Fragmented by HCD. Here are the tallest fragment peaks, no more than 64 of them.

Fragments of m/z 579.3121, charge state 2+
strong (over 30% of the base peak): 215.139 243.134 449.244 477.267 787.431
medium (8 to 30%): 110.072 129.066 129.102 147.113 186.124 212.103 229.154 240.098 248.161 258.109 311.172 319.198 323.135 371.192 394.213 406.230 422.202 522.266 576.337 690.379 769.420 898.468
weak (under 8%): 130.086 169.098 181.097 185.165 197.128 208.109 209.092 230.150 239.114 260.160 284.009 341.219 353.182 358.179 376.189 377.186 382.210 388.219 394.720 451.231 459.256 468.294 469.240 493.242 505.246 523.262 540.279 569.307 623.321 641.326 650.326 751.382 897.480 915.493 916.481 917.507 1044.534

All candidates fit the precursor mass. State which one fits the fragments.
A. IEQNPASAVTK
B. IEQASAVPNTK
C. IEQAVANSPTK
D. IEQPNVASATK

Answer: D

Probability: 99%
Fragment annotation:
129.102  y1-H2O
130.086  y1-NH3
147.113  y1
212.103  internal-PN
215.139  a2
230.150  y2-H2O
240.098  internal-EQ-H2O
243.134  b2
248.161  y2
258.109  internal-EQ
311.172  internal-PNV
319.198  y3
353.182  b3-H2O
371.192  b3
382.210  internal-PNVA
388.219  y4-H2O
406.230  y4
449.244  y9-H2O++
459.256  y5-H2O
469.240  internal-PNVAS
477.267  y5
540.279  internal-PNVASA
576.337  y6
690.379  y7
769.420  y8-H2O
787.431  y8
897.480  y9-H2O
898.468  y9-NH3
915.493  y9
1044.534  y10